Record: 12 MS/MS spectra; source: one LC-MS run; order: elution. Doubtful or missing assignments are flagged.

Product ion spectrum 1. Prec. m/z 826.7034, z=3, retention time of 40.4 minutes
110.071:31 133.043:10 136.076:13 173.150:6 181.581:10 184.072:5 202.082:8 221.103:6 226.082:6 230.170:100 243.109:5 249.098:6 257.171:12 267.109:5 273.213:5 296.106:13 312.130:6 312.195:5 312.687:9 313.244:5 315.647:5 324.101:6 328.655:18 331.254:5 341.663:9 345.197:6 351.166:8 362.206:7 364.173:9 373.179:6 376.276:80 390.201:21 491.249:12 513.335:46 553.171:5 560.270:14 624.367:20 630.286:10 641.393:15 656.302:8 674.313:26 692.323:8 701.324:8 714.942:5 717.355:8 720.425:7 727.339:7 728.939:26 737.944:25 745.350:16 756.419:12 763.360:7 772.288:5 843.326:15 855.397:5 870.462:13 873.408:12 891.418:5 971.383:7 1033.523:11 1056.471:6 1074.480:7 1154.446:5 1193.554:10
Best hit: (+229.16)-C(+57.02)TS(+79.97)NAQNSIC(+57.02)YNDQHK(+229.16) 0.98
Modifications: a TMT 6/10/11-plex tag on the N-terminus, carbamidomethylation on C1, phosphorylation on S3, carbamidomethylation on C10 and a TMT 6/10/11-plex tag on K16 | Elemental formula: C92[13C]8H159N28[15N]2O37PS2 | Observed mass: 2477.088 Da | Stretches of unproven order: S3-N4, N7-I9
Assignments:
y1: 376.28
y2: 513.34
y2++: 257.17
y3: 641.39
y4: 756.42
y5: 870.46
y6: 1033.52
y7: 1193.55
b1: 390.20
b2: 491.25
b4: 772.29
b5: 843.33
b6: 971.38
y3-NH3: 624.37
y3-NH3++: 312.69
b3-H3PO4: 560.27
b4-H3PO4: 674.31
b5-H3PO4: 745.35
b6-H3PO4: 873.41
b8-H3PO4: 1074.48
b8-H2O: 1154.45
a1: 362.21
internal NS-H2O: 184.07
internal NS: 202.08
internal QN: 243.11
internal C(+57.02)Y-CO: 296.11
internal C(+57.02)Y: 324.10
internal C(+57.02)YND: 553.17
imm H: 110.07
imm C(cam): 133.04
imm Y: 136.08
intact tag: 230.17

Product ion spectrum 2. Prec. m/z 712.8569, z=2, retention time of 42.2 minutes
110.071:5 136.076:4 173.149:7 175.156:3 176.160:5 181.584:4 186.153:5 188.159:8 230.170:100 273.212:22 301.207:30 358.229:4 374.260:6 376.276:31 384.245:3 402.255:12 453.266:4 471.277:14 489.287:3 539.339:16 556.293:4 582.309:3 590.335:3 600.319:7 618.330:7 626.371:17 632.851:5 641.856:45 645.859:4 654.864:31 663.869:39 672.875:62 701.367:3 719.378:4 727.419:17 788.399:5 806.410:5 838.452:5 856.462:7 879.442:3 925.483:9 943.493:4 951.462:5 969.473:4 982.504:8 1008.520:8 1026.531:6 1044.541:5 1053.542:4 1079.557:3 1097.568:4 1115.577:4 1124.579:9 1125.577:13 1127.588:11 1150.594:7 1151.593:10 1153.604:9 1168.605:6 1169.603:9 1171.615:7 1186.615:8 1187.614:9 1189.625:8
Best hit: (+229.16)-ATS(+79.97)ETSYK(+229.16) 0.90
Modifications: a TMT 6/10/11-plex tag on the N-terminus, phosphorylation on S3 and a TMT 6/10/11-plex tag on K8 | Elemental formula: C53[13C]8H100N11[15N]2O23P | Observed mass: 1423.699 Da | Stretches of unproven order: none
Assignments:
y1: 376.28
y2: 539.34
y3: 626.37
y4: 727.42
y5: 856.46
b1: 301.21
b2: 402.26
y5-H2O: 838.45
y6-H3PO4: 925.48
y7-H3PO4: 1026.53
b2-H2O: 384.25
b3-H3PO4: 471.28
b4-H3PO4: 600.32
b5-H3PO4: 701.37
b6-H3PO4: 788.40
b7-H3PO4: 951.46
a1: 273.21
a2: 374.26
p-H3PO4++: 663.87
imm Y: 136.08
intact tag: 230.17

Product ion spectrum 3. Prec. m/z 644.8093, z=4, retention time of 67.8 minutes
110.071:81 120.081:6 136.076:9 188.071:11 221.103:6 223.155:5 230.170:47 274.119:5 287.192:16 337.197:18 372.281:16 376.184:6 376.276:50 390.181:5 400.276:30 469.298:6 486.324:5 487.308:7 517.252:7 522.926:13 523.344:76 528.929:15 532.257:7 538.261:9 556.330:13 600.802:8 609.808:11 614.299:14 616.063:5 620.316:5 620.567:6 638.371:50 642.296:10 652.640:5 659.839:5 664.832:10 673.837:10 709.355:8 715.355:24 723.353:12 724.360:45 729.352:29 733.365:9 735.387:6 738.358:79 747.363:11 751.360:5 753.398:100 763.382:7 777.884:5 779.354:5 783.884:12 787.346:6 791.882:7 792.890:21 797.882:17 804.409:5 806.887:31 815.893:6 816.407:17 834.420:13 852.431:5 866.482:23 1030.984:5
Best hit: (+229.16)-GLSS(+79.97)YDNNRQEHIDDFK(+229.16) 0.85; or (+229.16)-GLS(+79.97)SYDNNRQEHIDDFK(+229.16) 0.15
Localization is not certain.
Modifications: a TMT 6/10/11-plex tag on the N-terminus, phosphorylation on S4 and a TMT 6/10/11-plex tag on K17 | Elemental formula: C102[13C]8H169N28[15N]2O39P | Observed mass: 2575.208 Da | Stretches of unproven order: S4-E11
Assignments for the first candidate:
y1: 376.28
y2: 523.34
y3: 638.37
y4: 753.40
y5: 866.48
b1: 287.19
b2: 400.28
b3: 487.31
b11++: 787.35
y4-H2O: 735.39
b3-H2O: 469.30
b4-H3PO4: 556.33
b6-H3PO4: 834.42
b9-H3PO4++: 609.81
b10-H3PO4++: 673.84
b11-H3PO4++: 738.36
b12-H3PO4++: 806.89
a2: 372.28
p-H3PO4++++: 620.32
imm H: 110.07
imm F: 120.08
imm Y: 136.08
intact tag: 230.17
p-H3PO4++++ iso1: 620.57

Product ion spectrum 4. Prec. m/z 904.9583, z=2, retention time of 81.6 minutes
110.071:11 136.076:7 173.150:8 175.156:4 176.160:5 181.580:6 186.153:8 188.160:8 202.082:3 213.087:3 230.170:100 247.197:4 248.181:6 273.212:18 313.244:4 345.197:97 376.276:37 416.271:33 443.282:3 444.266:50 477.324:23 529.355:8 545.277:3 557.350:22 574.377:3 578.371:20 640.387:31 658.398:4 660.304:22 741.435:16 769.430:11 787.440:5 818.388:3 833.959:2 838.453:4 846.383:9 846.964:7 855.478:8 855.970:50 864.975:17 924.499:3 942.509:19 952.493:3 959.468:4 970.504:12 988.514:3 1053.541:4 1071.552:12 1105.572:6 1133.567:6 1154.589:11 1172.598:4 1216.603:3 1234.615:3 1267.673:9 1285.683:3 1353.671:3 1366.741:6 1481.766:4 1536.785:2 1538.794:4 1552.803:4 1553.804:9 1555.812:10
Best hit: (+229.16)-DVLT(+79.97)ESNYTTK(+229.16) 0.80; or (+229.16)-DVLTES(+79.97)NYTTK(+229.16) 0.20
Localization is not certain.
Observed mass: 1807.902 Da
Assignments for the first candidate:
y1: 376.28
y2: 477.32
y3: 578.37
y4: 741.44
y5: 855.48
y6: 942.51
y7: 1071.55
b1: 345.20
b2: 444.27
b3: 557.35
y5-NH3: 838.45
y6-H2O: 924.50
y7-H2O: 1053.54
y8-H3PO4: 1154.59
y9-H3PO4: 1267.67
y10-H3PO4: 1366.74
b4-H3PO4: 640.39
b5-H3PO4: 769.43
b7-H3PO4: 970.50
b8-H3PO4: 1133.57
b9-H3PO4: 1234.62
a2: 416.27
a3: 529.36
p-H3PO4++: 855.97
internal SN: 202.08
imm Y: 136.08
intact tag: 230.17

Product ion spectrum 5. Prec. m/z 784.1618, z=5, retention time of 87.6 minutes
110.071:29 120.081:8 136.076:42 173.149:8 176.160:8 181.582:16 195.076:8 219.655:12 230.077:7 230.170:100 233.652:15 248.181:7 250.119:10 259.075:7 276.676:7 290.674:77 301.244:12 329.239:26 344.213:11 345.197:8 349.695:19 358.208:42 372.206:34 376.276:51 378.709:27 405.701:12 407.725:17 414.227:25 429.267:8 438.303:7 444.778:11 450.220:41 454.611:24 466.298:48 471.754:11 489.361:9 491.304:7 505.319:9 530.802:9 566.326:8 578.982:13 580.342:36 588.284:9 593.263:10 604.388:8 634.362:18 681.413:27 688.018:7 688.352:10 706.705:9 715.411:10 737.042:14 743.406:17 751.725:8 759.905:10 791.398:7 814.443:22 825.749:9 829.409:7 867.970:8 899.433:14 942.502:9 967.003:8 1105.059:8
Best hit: (+229.16)-VHNYAQM(+15.99)EDNYFET(+79.97)DEEDK(+229.16)RVDEEK(+229.16) 0.95; or (+229.16)-VHNYAQM(+15.99)EDNY(+79.97)FETDEEDK(+229.16)RVDEEK(+229.16) 0.05
Localization is not certain.
Modifications: a TMT 6/10/11-plex tag on the N-terminus, oxidation on M7, phosphorylation on T14, a TMT 6/10/11-plex tag on K19 and a TMT 6/10/11-plex tag on K25 | Elemental formula: C156[13C]12H254N38[15N]3O62PS | Observed mass: 3915.773 Da | Stretches of unproven order: M7-D15, E16-D18, K19-D22
Assignments for the first candidate:
y1: 376.28
y2: 505.32
y3: 634.36
y7++: 681.41
y7+++: 454.61
y10++: 867.97
y10+++: 578.98
b1: 329.24
b2: 466.30
b2++: 233.65
b3: 580.34
b3++: 290.67
b4: 743.41
b4++: 372.21
b5: 814.44
b5++: 407.73
b6: 942.50
b6++: 471.75
y12-H3PO4++: 967.00
y14-H3PO4++: 1105.06
a1: 301.24
a2: 438.30
a4: 715.41
internal DN: 230.08
imm H: 110.07
imm F: 120.08
imm Y: 136.08
intact tag: 230.17

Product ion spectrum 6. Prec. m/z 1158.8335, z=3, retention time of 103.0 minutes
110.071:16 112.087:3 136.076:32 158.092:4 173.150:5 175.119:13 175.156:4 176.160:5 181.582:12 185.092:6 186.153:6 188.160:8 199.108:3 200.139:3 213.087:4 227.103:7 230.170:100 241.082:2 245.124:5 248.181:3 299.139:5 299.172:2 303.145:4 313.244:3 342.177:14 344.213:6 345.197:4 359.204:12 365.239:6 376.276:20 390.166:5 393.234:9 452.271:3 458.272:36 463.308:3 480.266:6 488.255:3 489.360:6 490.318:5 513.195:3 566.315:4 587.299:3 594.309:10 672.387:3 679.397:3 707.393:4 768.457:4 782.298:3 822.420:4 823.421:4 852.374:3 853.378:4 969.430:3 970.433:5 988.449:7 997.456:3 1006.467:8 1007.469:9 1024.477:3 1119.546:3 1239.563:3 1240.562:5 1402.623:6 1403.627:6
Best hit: (+229.16)-YSNIDS(+79.97)DIYYREEDYPEYYNDVPSR 0.35; or (+229.16)-YSNIDSDIY(+79.97)YREEDYPEYYNDVPSR 0.35; or (+229.16)-YSNIDSDIYY(+79.97)REEDYPEYYNDVPSR 0.25
Localization is not certain.
Observed mass: 3473.479 Da
Assignments for the first candidate:
y1: 175.12
y3: 359.20
y4: 458.27
y10: 1239.56
y11: 1402.62
b1: 393.23
b2: 480.27
b3: 594.31
b4: 707.39
b5: 822.42
y1-NH3: 158.09
y2-NH3: 245.12
y3-NH3: 342.18
b7-H3PO4: 1006.47
b8-H3PO4: 1119.55
a1: 365.24
a2: 452.27
a3: 566.32
a4: 679.40
internal YPE: 390.17
internal PEYYND: 782.30
imm R-NH3: 112.09
imm Y: 136.08
intact tag: 230.17
b5 iso1: 823.42
b7-H3PO4 iso1: 1007.47
y10 iso1: 1240.56
y11 iso1: 1403.63

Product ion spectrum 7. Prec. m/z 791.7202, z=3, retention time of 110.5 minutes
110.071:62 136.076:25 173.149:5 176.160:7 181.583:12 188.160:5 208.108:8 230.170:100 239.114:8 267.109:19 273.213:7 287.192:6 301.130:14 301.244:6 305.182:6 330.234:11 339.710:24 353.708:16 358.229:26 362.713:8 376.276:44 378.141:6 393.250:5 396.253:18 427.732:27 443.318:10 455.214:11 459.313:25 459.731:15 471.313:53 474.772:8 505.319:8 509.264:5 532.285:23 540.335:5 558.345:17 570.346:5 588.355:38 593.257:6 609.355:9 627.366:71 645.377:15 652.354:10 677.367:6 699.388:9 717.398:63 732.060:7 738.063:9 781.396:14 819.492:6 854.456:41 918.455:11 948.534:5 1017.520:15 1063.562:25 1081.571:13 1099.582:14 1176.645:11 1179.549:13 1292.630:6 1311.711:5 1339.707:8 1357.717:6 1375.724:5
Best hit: (+229.16)-GALSS(+79.97)PLEDLYHEEM(+15.99)K(+229.16) 0.98
Modifications: a TMT 6/10/11-plex tag on the N-terminus, phosphorylation on S5, oxidation on M15 and a TMT 6/10/11-plex tag on K16 | Elemental formula: C95[13C]8H164N21[15N]2O36PS | Observed mass: 2372.139 Da | Stretches of unproven order: S5-D9, E14-M15
Assignments:
y1: 376.28
y3: 652.35
y4: 781.40
y5: 918.46
y5++: 459.73
b1: 287.19
b2: 358.23
b3: 471.31
b4: 558.35
b9: 1179.55
b10: 1292.63
y2-CH4SO: 459.31
y3-CH4SO: 588.36
y4-CH4SO: 717.40
y5-CH4SO: 854.46
y5-CH4SO++: 427.73
y6-CH4SO: 1017.52
b4-H2O: 540.34
b5-H3PO4: 627.37
b9-H3PO4: 1081.57
b11-H3PO4: 1357.72
a2: 330.23
a3: 443.32
internal S(+79.97)PL: 378.14
internal PLED: 455.21
imm H: 110.07
imm Y: 136.08
intact tag: 230.17

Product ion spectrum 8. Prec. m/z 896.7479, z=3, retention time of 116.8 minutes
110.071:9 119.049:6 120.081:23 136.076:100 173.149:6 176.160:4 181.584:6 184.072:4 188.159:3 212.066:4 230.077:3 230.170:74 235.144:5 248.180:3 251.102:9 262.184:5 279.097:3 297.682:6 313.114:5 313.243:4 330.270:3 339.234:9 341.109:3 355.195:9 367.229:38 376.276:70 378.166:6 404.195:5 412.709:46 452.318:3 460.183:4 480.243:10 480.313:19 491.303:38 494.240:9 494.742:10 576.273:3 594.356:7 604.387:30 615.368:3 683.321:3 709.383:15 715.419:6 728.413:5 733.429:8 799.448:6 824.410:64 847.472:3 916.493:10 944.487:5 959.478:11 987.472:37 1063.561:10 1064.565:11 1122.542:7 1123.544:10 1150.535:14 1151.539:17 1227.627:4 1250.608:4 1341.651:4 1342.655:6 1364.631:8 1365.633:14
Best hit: (+229.16)-HINDDYYVDYFS(+79.97)NELDK(+229.16) 0.99
Modifications: a TMT 6/10/11-plex tag on the N-terminus, phosphorylation on S12 and a TMT 6/10/11-plex tag on K17 | Elemental formula: C113[13C]8H173N24[15N]2O41P | Observed mass: 2687.222 Da | Stretches of unproven order: V8-D9, Y10-S12
Assignments:
y1: 376.28
y2: 491.30
y3: 604.39
y4: 733.43
y5: 847.47
b1: 367.23
b2: 480.31
b3: 594.36
b3++: 297.68
b4: 709.38
b4++: 355.20
b5: 824.41
b5++: 412.71
b6: 987.47
b6++: 494.24
b7: 1150.54
b9: 1364.63
y4-H2O: 715.42
y6-H3PO4: 916.49
y7-H3PO4: 1063.56
y9-H3PO4: 1341.65
b5-NH3++: 404.20
a1: 339.23
a2: 452.32
a6: 959.48
a7: 1122.54
internal ND: 230.08
internal DY-CO: 251.10
internal DY: 279.10
internal YVD: 378.17
imm H: 110.07
imm F: 120.08
imm Y: 136.08
intact tag: 230.17
b6++ iso1: 494.74
y7-H3PO4 iso1: 1064.57
b7 iso1: 1151.54
b9 iso1: 1365.63

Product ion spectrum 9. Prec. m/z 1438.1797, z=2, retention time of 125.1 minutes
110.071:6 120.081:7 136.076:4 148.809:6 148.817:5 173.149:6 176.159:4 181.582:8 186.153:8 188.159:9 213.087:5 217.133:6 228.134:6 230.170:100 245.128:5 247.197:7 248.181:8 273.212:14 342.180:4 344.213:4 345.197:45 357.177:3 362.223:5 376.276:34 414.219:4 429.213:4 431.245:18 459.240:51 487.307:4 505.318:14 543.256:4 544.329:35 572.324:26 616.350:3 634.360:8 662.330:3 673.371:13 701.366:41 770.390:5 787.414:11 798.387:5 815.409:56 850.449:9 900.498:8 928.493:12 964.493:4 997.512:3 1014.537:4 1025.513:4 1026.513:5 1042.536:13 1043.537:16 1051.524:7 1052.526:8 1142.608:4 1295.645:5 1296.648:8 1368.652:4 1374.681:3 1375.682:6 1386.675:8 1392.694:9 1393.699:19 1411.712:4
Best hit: (+229.16)-DNLENINVEDPPFSNFS(+79.97)EEK(+229.16) 0.99
Modifications: a TMT 6/10/11-plex tag on the N-terminus, phosphorylation on S17 and a TMT 6/10/11-plex tag on K20 | Elemental formula: C117[13C]8H190N27[15N]2O46P | Observed mass: 2874.345 Da | Stretches of unproven order: V8-S17
Assignments:
y1: 376.28
y2: 505.32
y3: 634.36
b1: 345.20
b2: 459.24
b3: 572.32
b4: 701.37
b5: 815.41
b6: 928.49
b7: 1042.54
y2-H2O: 487.31
y3-H2O: 616.35
y5-H3PO4: 850.45
y6-H3PO4: 964.49
y7-H3PO4: 1051.52
y9-H3PO4: 1295.65
y10-H3PO4: 1392.69
b5-NH3: 798.39
b7-NH3: 1025.51
b10-NH3: 1368.65
a2: 431.25
a3: 544.33
a4: 673.37
a5: 787.41
a6: 900.50
a7: 1014.54
internal DP: 213.09
internal PF-CO: 217.13
internal NL: 228.13
internal PF: 245.13
internal PPF: 342.18
internal NLE: 357.18
internal PPFS: 429.21
internal PPFSN: 543.26
imm F: 120.08
intact tag: 230.17
b7 iso1: 1043.54
y7-H3PO4 iso1: 1052.53

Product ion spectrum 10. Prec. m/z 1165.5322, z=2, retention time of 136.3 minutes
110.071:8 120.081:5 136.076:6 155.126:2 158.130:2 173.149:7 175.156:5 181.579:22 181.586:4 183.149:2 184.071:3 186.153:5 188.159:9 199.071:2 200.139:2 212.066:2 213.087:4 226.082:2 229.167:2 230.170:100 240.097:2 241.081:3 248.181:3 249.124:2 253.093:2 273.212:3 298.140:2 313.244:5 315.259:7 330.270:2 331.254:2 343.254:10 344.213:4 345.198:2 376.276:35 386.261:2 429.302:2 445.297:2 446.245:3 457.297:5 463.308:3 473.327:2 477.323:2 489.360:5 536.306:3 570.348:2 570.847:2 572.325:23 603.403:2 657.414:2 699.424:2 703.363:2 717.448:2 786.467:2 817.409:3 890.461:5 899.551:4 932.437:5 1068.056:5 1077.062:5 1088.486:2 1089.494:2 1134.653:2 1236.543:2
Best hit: (+229.16)-LNDMNDS(+79.97)SFLS(+79.97)NNLK(+229.16) 0.60; or (+229.16)-LNDMNDSS(+79.97)FLS(+79.97)NNLK(+229.16) 0.40
Localization is not certain.
Observed mass: 2329.050 Da
Assignments for the first candidate:
y1: 376.28
y2: 489.36
y3: 603.40
y4: 717.45
b1: 343.25
b2: 457.30
b3: 572.33
b4: 703.36
b5: 817.41
b6: 932.44
y5-H3PO4: 786.47
y6-H3PO4: 899.55
b8-H3PO4: 1088.49
a1: 315.26
a2: 429.30
imm F: 120.08
intact tag: 230.17
b8-H3PO4 iso1: 1089.49

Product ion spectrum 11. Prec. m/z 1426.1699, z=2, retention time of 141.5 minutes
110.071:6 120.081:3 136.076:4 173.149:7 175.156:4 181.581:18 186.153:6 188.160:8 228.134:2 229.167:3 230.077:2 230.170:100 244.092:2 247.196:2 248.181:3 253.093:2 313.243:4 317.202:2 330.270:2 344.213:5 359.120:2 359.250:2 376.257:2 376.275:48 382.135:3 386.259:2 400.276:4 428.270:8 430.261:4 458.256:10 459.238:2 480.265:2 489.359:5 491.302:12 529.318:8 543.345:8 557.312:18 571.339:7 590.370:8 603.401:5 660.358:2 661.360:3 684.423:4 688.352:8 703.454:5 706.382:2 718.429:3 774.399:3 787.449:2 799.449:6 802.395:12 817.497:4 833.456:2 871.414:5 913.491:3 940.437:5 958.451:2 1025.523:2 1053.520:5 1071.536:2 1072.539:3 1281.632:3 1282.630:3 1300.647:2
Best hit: (+229.16)-PTEMNS(+79.97)SLLDNES(+79.97)NLNLVDK(+229.16) 0.65; or (+229.16)-PTEMNSS(+79.97)LLDNES(+79.97)NLNLVDK(+229.16) 0.30
Localization is not certain.
Observed mass: 2850.325 Da
Assignments for the first candidate:
y1: 376.28
y2: 491.30
y3: 590.37
y4: 703.45
y5: 817.50
b2: 428.27
b3: 557.31
b4: 688.35
b5: 802.40
y1-NH3: 359.25
b6-H3PO4: 871.41
b7-H3PO4: 958.45
b8-H3PO4: 1071.54
a2: 400.28
a3: 529.32
a4: 660.36
a5: 774.40
internal DNE: 359.12
intact tag: 230.17

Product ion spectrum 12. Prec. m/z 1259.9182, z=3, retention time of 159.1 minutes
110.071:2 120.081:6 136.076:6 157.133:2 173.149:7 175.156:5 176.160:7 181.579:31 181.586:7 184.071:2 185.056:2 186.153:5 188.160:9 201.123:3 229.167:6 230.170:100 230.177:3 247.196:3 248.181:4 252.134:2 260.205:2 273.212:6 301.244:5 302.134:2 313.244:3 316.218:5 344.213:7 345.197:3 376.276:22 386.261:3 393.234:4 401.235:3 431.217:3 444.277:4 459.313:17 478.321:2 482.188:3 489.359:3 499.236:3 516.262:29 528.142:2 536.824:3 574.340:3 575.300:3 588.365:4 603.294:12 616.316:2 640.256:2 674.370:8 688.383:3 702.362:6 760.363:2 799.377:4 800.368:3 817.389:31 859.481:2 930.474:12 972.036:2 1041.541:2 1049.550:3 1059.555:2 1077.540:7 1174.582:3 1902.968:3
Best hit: (+229.16)-NGDSVDIFSS(+79.97)LDDLES(+79.97)VK(+229.16)DEIENDM(+15.99)K(+229.16) 0.30; or (+229.16)-NGDSVDIFS(+79.97)SLDDLES(+79.97)VK(+229.16)DEIENDM(+15.99)K(+229.16) 0.30; or (+229.16)-NGDSVDIFS(+79.97)S(+79.97)LDDLESVK(+229.16)DEIENDM(+15.99)K(+229.16) 0.25
Localization is not certain.
Observed mass: 3776.733 Da
Assignments for the first candidate:
y1: 376.28
b1: 344.21
b2: 401.24
b3: 516.26
b4: 603.29
b5: 702.36
b6: 817.39
b7: 930.47
b8: 1077.54
y2-CH4SO: 459.31
y3-CH4SO: 574.34
y4-CH4SO: 688.38
y7-CH4SO: 1059.56
y8-CH4SO: 1174.58
b3-NH3: 499.24
b6-H2O: 799.38
b6-NH3: 800.37
a1: 316.22
a4: 575.30
a5: 674.37
a8: 1049.55
internal DSV: 302.13
imm F: 120.08
intact tag: 230.17

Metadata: The sample under study is from Plasmodium falciparum 3D7. Conditions of this sample: strain: 3D7 DiCre PP7-HA:loxP; material: schizonts (saponin-lysed parasite pellet); medium: RPMI 1640 with Albumax II in human erythrocytes; extract: SMOAC phosphopeptide enrichment, basic reversed-phase fractionation; tmt channels: vehicle (DMSO) vs rapamycin-induced PP7 disruption, 5 each; fraction: fraction 4. The protease used was trypsin. How were the spectra acquired? On Orbitrap Eclipse, using HCD.